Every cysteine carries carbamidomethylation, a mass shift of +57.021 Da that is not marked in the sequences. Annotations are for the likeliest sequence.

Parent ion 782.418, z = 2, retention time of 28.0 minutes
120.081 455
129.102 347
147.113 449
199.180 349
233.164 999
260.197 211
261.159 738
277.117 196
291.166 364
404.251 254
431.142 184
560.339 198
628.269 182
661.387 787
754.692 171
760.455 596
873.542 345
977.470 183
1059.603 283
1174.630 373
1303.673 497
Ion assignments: Imm-F at 120.081, y1-H2O at 129.102, y1 at 147.113, a2 at 233.164, b2 at 261.159, FE internal at 277.117, y3 at 291.166, y4 at 404.251, EDGE internal at 431.142, y6 at 560.339, y7 at 661.387, y8 at 760.455, y9 at 873.542, y11 at 1059.603, y12 at 1174.630, y13 at 1303.673
Suggested sequence: IFEDGEIVTGVISGK
Assignment confidence: 99%
Mods: none | Formula: C70H114N16O24 | Bond coverage: 10 of 14 | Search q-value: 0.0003 | Neutral mass: 1562.821 Da | Order taken from the database: I1-F2, G5-E6, G10-V11, S13-G14

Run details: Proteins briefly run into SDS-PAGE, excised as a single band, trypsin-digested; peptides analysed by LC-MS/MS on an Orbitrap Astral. Experimental condition: material: biological traces on historical clothing; extract: SDS-PAGE single band, trypsin digest. Protein cleavage by trypsin. Tandem mass spectra were obtained on Orbitrap Astral.